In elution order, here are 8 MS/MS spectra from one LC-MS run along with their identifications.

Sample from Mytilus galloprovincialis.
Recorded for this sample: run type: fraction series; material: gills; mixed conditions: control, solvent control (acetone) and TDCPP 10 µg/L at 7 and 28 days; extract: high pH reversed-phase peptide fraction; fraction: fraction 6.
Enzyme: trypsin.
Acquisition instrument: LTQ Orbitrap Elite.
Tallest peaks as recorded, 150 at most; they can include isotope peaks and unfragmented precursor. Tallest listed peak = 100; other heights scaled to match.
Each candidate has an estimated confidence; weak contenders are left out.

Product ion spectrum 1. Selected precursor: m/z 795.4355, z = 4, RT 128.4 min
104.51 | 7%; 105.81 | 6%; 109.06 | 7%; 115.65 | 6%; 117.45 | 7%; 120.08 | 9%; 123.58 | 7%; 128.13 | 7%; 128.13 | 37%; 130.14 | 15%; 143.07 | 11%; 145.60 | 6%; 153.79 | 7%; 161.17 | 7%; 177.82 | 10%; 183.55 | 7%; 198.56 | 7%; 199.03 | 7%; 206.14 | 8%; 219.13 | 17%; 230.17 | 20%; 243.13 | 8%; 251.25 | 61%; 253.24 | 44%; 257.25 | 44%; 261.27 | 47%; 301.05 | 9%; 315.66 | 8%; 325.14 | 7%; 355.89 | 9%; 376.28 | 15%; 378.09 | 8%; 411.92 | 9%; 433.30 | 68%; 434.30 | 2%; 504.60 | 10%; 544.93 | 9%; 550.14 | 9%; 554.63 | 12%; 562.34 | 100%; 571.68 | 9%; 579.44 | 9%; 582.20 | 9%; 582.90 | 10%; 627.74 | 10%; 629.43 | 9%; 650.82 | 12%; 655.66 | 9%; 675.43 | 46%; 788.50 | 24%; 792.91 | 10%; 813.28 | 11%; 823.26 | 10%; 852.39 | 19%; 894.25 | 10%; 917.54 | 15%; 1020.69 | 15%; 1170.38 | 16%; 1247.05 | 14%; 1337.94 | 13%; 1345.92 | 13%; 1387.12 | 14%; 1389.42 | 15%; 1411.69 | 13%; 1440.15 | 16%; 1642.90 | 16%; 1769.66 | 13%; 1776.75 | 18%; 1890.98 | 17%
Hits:
- (+229.16)-YNTEDK(+229.16)VSHVSTGGGASLELLEGK(+229.16) 90%
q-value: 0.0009; Protein's organism: Mytilus galloprovincialis
Fragment assignments: reporter = 128.13, reporter = 128.13, reporter = 130.14, cleaved tag = 230.17, y1 = 376.28, y2 = 433.30, y2 isotope = 434.30, y3 = 562.34, y4 = 675.43, y5 = 788.50, b5 = 852.39, y6 = 917.54

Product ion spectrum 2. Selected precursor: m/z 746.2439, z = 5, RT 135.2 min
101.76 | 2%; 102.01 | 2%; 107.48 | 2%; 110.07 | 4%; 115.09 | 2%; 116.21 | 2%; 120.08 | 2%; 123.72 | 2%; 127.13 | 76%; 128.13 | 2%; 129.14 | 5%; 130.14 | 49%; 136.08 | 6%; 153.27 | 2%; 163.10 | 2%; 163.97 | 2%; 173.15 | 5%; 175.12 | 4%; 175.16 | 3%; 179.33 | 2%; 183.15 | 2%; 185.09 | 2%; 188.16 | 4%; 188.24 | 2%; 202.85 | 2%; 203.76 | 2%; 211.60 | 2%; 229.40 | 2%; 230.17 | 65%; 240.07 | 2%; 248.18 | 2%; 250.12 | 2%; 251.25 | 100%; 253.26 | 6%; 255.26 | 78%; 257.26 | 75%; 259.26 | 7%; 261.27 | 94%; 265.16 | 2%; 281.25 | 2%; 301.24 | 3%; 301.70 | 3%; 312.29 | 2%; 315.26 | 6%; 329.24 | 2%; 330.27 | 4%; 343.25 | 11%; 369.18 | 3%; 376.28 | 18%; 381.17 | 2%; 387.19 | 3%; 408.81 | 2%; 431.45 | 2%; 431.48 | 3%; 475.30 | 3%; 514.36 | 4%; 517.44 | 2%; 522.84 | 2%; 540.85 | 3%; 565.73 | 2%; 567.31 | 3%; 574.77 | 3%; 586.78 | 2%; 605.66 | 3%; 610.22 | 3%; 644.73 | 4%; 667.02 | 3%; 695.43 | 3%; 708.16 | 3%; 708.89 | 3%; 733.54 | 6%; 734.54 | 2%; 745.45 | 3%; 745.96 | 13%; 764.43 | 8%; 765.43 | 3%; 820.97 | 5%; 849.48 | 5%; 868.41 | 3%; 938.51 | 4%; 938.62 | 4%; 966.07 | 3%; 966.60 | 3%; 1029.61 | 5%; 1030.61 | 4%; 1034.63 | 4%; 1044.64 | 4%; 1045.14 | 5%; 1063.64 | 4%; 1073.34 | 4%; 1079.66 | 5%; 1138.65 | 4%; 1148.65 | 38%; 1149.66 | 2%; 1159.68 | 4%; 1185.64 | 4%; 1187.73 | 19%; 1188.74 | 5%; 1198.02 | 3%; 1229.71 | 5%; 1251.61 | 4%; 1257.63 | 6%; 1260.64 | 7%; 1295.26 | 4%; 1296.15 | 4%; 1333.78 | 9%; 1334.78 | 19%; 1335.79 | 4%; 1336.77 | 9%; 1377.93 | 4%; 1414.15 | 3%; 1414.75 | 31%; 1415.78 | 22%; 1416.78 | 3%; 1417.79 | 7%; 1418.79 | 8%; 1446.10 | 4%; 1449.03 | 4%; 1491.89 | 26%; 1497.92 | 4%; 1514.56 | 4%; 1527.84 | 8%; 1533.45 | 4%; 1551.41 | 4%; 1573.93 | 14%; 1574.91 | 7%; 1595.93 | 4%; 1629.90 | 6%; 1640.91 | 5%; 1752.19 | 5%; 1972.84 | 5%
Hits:
- (+229.16)-VK(+229.16)ETGYYDLLGVK(+229.16)PTSTPDEIK(+229.16)K(+229.16) 90%
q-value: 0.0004; Protein's organism: Mytilus galloprovincialis
Fragment assignments: reporter = 127.13, reporter = 128.13, reporter = 129.14, reporter = 130.14, immonium Y = 136.08, cleaved tag = 230.17, a1 = 301.24, b1 = 329.24, y1 = 376.28, y2 = 733.54, y2 isotope = 734.54, b9++ = 764.43, b10++ = 820.97, b11++ = 849.48, y6 = 1187.73, y6 isotope = 1188.74, b8 = 1414.75, b9 = 1527.84, y10 = 1573.93, b10 = 1640.91

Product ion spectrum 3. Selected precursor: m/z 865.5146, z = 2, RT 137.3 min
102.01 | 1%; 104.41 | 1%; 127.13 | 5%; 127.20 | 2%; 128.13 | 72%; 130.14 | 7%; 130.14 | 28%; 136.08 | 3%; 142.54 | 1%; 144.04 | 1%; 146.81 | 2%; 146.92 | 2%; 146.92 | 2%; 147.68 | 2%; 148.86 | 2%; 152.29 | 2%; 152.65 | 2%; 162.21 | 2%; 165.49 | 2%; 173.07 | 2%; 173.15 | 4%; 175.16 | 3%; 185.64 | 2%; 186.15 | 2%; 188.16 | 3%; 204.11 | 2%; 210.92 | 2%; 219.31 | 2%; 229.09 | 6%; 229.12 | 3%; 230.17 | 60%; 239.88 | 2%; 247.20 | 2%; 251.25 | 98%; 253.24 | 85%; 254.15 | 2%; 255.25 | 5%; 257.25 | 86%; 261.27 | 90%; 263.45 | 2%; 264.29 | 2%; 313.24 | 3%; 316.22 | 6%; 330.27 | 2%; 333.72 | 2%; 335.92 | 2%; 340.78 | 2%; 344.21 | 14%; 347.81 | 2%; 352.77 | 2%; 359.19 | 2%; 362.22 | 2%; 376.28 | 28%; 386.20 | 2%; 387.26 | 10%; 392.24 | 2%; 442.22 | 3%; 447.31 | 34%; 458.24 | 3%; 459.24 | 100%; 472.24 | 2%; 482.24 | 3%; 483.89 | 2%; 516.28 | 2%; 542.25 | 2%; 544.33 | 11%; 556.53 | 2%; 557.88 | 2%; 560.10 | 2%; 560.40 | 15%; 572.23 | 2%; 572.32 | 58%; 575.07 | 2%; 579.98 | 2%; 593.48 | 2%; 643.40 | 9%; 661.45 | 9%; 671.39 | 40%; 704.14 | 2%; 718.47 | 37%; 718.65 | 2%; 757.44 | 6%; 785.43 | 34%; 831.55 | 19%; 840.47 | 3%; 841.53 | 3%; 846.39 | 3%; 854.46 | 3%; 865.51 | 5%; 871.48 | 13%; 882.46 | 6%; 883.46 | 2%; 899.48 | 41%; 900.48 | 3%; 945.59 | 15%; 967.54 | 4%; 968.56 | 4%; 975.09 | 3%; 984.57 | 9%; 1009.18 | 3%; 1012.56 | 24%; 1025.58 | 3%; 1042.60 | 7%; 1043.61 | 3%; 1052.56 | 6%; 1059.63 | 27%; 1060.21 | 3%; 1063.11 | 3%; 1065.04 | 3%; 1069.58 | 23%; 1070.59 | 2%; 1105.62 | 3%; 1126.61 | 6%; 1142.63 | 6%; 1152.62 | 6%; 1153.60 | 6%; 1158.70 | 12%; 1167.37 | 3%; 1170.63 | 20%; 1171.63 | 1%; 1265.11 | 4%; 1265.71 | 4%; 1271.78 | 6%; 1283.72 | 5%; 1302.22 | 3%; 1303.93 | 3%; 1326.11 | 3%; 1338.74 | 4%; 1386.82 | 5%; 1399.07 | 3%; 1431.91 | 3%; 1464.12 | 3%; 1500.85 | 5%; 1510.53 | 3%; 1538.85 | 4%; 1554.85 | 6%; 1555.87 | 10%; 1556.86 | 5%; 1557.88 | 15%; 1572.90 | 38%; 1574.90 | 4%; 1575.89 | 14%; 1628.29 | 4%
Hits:
- (+229.16)-NDLVNNLGTIAK(+229.16) 99%
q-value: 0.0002
Fragment assignments: reporter = 127.13, reporter = 128.13, reporter = 130.14, reporter = 130.14, int. NN = 229.09, int. DL = 229.12, cleaved tag = 230.17, a1 = 316.22, b1 = 344.21, y1 = 376.28, int. NLGT = 386.20, b2-NH3 = 442.22, y2 = 447.31, b2 = 459.24, a3 = 544.33, y3 = 560.40, b3 = 572.32, a4 = 643.40, y4 = 661.45, b4 = 671.39, y5 = 718.47, a5 = 757.44, b5 = 785.43, y6 = 831.55, parent++ = 865.51, a6 = 871.48, b6-NH3 = 882.46, b6-NH3 isotope = 883.46, b6 = 899.48, b6 isotope = 900.48, y7 = 945.59, a7 = 984.57, b7 = 1012.56, y8-NH3 = 1042.60, y8-NH3 isotope = 1043.61, b8-NH3 = 1052.56, y8 = 1059.63, b8 = 1069.58, b8 isotope = 1070.59, a9 = 1142.63, b9-H2O = 1152.62, b9-NH3 = 1153.60, y9 = 1158.70, b9 = 1170.63, b9 isotope = 1171.63, b10-H2O = 1265.71, y10 = 1271.78, b10 = 1283.72, y11 = 1386.82

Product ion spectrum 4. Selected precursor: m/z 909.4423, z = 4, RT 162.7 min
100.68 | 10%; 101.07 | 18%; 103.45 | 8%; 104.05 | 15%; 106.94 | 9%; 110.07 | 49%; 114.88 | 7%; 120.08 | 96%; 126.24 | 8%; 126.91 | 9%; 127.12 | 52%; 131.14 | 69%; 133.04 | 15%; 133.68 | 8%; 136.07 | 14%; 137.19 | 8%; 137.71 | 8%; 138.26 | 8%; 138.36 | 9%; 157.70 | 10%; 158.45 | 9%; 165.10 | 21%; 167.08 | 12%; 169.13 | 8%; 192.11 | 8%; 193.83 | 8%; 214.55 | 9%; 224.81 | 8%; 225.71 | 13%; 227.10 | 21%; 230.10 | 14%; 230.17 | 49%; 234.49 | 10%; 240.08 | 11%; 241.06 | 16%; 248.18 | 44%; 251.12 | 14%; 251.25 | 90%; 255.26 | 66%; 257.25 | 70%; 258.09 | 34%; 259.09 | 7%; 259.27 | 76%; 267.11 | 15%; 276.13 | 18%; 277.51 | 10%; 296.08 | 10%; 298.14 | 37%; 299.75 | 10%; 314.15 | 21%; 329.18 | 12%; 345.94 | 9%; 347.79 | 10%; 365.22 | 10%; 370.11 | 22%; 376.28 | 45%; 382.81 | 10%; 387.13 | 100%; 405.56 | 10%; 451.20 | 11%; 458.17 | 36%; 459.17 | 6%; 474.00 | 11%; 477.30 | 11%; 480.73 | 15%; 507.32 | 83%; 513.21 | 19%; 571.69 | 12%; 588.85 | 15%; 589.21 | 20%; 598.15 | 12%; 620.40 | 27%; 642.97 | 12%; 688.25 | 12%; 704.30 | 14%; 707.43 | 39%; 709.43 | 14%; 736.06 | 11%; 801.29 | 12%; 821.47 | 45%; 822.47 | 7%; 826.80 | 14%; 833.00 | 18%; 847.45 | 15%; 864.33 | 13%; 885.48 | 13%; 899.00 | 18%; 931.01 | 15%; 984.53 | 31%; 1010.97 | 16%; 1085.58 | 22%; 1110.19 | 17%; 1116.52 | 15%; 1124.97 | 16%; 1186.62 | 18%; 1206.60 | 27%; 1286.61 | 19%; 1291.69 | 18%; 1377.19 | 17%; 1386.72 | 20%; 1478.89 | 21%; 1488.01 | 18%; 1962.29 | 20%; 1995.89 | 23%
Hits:
- (+229.16)-C(+57.02)PEAMFQPSFLGMESAGLHETTYNSIMK(+229.16) 90%
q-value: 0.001; Protein's organism: Mytilus galloprovincialis
Fragment assignments: immonium Q = 101.07, immonium M = 104.05, immonium H = 110.07, immonium F = 120.08, reporter = 127.12, reporter = 131.14, immonium C(cam) = 133.04, immonium Y = 136.07, cleaved tag = 230.17, int. PEA = 298.14, int. SAGL = 329.18, y1 = 376.28, y2 = 507.32, y3 = 620.40, int. PEAMFQ = 704.30, y4 = 707.43, y5 = 821.47, y5 isotope = 822.47, y13++ = 847.45, y6 = 984.53, y7 = 1085.58, y8 = 1186.62, b16-NH3 = 1995.89

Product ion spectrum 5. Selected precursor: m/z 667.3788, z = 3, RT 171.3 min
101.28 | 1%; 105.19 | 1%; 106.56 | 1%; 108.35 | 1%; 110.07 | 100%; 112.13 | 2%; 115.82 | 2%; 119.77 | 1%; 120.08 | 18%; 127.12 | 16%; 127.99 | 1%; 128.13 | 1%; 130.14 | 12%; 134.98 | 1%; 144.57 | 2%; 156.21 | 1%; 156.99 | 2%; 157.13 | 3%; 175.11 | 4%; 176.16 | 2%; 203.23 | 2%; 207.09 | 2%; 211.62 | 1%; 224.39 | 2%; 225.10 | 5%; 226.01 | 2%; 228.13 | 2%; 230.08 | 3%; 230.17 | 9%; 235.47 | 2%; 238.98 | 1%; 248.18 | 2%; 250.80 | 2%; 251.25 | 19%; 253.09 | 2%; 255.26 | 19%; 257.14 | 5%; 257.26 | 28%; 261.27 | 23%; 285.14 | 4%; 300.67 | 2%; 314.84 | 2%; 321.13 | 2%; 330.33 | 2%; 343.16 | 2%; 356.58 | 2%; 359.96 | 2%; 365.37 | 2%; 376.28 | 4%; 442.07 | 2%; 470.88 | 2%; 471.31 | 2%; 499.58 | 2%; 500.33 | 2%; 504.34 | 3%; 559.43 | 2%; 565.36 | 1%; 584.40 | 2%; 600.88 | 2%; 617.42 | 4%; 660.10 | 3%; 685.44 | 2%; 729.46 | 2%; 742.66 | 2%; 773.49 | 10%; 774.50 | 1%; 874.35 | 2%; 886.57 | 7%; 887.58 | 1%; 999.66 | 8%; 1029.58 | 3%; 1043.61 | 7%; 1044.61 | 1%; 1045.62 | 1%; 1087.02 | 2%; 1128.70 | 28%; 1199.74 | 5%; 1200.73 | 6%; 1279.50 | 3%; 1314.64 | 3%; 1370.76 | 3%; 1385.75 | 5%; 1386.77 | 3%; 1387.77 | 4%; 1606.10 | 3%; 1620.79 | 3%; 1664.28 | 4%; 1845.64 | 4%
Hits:
- (+229.16)-K(+229.16)ADLIEAINDHFGV 90%
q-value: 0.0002; Protein's organism: Mytilus galloprovincialis
Fragment assignments: immonium H = 110.07, immonium F = 120.08, reporter = 127.12, reporter = 128.13, reporter = 130.14, y2 = 175.11, int. DH-CO = 225.10, int. IN = 228.13, int. ND = 230.08, cleaved tag = 230.17, int. DH = 253.09, int. HF-CO = 257.14, int. HF = 285.14, int. IND = 343.16, b5++ = 500.33, a1 = 559.43, b3 = 773.49, b3 isotope = 774.50, b4 = 886.57, b4 isotope = 887.58, b5 = 999.66, b6 = 1128.70, b7 = 1199.74

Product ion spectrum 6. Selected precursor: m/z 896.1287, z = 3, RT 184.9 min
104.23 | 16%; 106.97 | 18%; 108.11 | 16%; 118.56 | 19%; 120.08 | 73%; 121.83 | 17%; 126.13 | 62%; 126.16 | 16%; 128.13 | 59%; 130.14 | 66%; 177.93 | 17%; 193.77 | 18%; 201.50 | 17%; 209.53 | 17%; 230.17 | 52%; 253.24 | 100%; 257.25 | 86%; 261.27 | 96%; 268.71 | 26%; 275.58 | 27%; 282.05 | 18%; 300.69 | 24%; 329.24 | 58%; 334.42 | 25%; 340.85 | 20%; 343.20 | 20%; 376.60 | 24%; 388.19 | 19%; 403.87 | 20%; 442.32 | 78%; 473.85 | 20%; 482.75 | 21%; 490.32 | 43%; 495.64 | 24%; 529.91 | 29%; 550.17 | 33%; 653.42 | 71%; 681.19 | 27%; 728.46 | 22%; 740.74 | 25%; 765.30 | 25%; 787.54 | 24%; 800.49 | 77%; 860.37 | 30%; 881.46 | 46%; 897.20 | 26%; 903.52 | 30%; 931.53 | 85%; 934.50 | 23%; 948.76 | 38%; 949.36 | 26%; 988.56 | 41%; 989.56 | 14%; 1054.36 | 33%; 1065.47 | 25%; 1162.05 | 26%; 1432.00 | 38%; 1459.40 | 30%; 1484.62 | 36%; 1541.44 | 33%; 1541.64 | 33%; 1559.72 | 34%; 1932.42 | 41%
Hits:
- (+229.16)-VIPNFMIQGGDFEQGNGYGGK(+229.16) 90%
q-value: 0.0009; Protein's organism: Mytilus galloprovincialis
Fragment assignments: immonium F = 120.08, reporter = 126.13, reporter = 128.13, reporter = 130.14, cleaved tag = 230.17, b1 = 329.24, b2 = 442.32, y3 = 490.32, b4 = 653.42, b5 = 800.49, y7 = 881.46, b6 = 931.53

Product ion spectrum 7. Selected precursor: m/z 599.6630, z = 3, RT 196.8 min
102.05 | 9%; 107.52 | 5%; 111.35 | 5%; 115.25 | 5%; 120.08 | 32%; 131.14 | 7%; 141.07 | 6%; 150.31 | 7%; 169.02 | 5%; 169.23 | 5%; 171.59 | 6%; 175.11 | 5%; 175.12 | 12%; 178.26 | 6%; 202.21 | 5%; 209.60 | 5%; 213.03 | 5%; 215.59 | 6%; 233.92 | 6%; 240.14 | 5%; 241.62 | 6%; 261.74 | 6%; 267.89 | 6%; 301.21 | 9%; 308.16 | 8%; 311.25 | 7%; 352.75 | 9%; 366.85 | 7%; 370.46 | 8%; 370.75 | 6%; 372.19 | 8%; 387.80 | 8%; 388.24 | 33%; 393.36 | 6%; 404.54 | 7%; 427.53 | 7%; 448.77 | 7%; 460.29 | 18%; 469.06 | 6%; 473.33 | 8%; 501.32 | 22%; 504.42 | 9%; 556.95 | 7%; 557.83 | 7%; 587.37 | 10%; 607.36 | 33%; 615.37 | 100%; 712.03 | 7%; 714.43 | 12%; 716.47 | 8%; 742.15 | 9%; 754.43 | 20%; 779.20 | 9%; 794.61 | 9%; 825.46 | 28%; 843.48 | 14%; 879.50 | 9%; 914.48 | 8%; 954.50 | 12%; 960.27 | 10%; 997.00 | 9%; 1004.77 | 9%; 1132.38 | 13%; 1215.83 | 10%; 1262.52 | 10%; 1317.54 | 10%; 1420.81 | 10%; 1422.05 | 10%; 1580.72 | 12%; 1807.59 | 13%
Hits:
- (+229.16)-ASINVEEAFFTLAR 99%
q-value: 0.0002; Protein's organism: Mytilus galloprovincialis
Fragment assignments: immonium E = 102.05, immonium F = 120.08, reporter = 131.14, y1 = 175.12, b1 = 301.21, b2 = 388.24, y4 = 460.29, a3 = 473.33, b3 = 501.32, a4 = 587.37, y5 = 607.36, b4 = 615.37, b5 = 714.43, y6 = 754.43, y7 = 825.46, b6 = 843.48, y8 = 954.50

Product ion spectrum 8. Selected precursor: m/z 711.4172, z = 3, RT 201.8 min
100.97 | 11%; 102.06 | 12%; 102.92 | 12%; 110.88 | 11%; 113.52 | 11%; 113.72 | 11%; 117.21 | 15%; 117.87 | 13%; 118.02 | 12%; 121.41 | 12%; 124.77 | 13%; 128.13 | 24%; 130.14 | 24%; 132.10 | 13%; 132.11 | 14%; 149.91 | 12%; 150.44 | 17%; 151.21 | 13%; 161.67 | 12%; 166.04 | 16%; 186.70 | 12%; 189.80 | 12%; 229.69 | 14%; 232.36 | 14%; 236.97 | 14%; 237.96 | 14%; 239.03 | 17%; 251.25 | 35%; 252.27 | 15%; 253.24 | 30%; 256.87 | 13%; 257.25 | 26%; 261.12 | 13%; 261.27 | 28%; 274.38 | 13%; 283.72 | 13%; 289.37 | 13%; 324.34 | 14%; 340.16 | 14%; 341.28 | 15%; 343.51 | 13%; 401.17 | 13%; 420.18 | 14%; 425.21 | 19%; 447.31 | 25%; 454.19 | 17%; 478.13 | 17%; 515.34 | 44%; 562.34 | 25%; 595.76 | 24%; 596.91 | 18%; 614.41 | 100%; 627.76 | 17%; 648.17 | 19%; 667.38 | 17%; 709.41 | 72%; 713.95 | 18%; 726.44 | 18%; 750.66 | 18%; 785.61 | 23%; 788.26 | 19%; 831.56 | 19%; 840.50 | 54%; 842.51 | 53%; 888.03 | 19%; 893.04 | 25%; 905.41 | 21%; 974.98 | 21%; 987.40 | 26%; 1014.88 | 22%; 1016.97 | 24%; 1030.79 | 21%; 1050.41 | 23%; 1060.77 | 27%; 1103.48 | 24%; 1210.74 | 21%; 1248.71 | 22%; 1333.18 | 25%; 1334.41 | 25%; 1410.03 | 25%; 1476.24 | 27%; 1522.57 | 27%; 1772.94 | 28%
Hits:
- (+229.16)-ALTVPELTQQIFDAK(+229.16) 90%
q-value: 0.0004; Protein's organism: Mytilus galloprovincialis
Fragment assignments: immonium E = 102.06, reporter = 128.13, reporter = 130.14, y2 = 447.31, b3 = 515.34, y3 = 562.34, b4 = 614.41, y4 = 709.41, b6 = 840.50